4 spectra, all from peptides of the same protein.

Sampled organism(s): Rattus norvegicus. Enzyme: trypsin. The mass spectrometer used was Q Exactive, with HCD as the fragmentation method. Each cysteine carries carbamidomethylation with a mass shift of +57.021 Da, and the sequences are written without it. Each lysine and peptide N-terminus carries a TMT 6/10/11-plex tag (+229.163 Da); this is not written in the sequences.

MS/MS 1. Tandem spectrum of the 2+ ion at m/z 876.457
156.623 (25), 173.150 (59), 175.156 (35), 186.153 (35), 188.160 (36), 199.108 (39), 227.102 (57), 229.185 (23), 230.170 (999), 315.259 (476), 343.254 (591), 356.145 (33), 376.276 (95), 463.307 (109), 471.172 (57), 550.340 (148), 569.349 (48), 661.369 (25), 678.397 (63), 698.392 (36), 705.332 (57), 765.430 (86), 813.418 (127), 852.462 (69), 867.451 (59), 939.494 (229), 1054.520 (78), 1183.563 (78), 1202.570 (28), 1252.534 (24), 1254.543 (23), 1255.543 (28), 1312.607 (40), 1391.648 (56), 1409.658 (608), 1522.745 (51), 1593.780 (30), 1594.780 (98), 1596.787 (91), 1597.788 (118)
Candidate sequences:
* LPEEDSSSQSSK (very strong, 99%)
Peak annotations: 199.108: int(PE-CO) | 227.102: int(PE) | 230.170: whole tag | 315.259: a1 | 343.254: b1 | 356.145: int(PEE) | 376.276: y1 | 463.307: y2 | 471.172: int(PEED) | 550.340: y3 | 569.349: b3 | 661.369: y4-NH3 | 678.397: y4 | 698.392: b4 | 705.332: y11 2+ | 765.430: y5 | 813.418: b5 | 852.462: y6 | 867.451: precursor-H2O 2+ | 939.494: y7 | 1054.520: y8 | 1183.563: y9 | 1202.570: b9 | 1312.607: y10 | 1391.648: y11-H2O | 1409.658: y11

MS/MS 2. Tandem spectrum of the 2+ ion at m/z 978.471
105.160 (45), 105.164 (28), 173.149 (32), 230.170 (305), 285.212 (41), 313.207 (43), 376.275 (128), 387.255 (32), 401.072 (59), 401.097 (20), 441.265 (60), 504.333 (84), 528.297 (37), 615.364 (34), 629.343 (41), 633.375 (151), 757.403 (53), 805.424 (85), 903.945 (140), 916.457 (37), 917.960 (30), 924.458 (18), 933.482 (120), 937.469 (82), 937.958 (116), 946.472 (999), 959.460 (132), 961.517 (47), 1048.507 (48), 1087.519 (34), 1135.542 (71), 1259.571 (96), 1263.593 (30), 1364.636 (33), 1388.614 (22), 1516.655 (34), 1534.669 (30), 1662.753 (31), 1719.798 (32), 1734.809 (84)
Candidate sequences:
* M[Oxidation]QSTQSDQGDEQK (very strong, 99%)
Peak annotations: 230.170: whole tag | 376.275: y1 | 441.265: b2-CH4SO | 504.333: y2 | 528.297: b3-CH4SO | 615.364: y3-H2O | 629.343: b4-CH4SO | 633.375: y3 | 757.403: b5-CH4SO | 805.424: y5 | 916.457: y6-NH3 | 933.482: y6 | 946.472: precursor-CH4SO 2+ | 959.460: b7-CH4SO | 1048.507: y7 | 1087.519: b8-CH4SO | 1135.542: y8 | 1259.571: b10-CH4SO | 1263.593: y9 | 1364.636: y10 | 1388.614: b11-CH4SO

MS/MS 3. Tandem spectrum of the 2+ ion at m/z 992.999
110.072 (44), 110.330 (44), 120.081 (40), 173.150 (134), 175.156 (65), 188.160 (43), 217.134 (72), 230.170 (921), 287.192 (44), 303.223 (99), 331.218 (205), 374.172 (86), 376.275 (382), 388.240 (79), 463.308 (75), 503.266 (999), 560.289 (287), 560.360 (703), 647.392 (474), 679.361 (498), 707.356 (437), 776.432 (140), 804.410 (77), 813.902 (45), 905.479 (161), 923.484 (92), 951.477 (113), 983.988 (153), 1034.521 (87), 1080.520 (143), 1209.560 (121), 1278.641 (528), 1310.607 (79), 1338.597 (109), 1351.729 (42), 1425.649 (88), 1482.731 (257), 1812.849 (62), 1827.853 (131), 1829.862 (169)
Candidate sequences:
* TGDGFPFEEESPSK (very strong, 99%)
Peak annotations: 120.081: Imm-F | 230.170: whole tag | 303.223: a1 | 331.218: b1 | 374.172: int(PFE) | 376.275: y1 | 388.240: b2 | 463.308: y2 | 503.266: b3 | 560.289: b4 | 560.360: y3 | 647.392: y4 | 679.361: a5 | 707.356: b5 | 776.432: y5 | 804.410: b6 | 905.479: y6 | 923.484: a7 | 951.477: b7 | 983.988: precursor-H2O 2+ | 1034.521: y7 | 1080.520: b8 | 1209.560: b9 | 1278.641: y9 | 1310.607: a10 | 1338.597: b10 | 1425.649: b11 | 1482.731: y11

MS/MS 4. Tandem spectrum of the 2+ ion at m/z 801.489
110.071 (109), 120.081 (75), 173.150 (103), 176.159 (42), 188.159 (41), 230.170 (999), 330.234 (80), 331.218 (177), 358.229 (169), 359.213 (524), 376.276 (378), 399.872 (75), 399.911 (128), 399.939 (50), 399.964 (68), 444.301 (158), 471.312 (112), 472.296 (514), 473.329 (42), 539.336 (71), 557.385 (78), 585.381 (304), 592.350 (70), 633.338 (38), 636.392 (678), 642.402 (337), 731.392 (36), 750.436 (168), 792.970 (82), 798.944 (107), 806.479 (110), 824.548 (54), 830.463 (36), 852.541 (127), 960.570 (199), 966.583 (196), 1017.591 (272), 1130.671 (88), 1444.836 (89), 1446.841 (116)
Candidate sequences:
* ELLGPLNPYK (very strong, 99%)
Peak annotations: 230.170: whole tag | 331.218: a1 | 359.213: b1 | 376.276: y1 | 444.301: a2 | 472.296: b2 | 539.336: y2 | 557.385: a3 | 585.381: b3 | 636.392: y3 | 642.402: b4 | 750.436: y4 | 792.970: precursor-NH3 2+ | 824.548: a6 | 852.541: b6 | 960.570: y6 | 966.583: b7 | 1017.591: y7 | 1130.671: y8

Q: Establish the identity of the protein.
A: DNA helicase B (Helb, D4AAN8).

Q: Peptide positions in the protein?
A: ELLGPLNPYK (9-18), MQSTQSDQGDEQK (174-186), LPEEDSSSQSSK (684-695), TGDGFPFEEESPSK (1018-1031).

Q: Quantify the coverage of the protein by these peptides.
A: 49 out of 1087 residues (5%).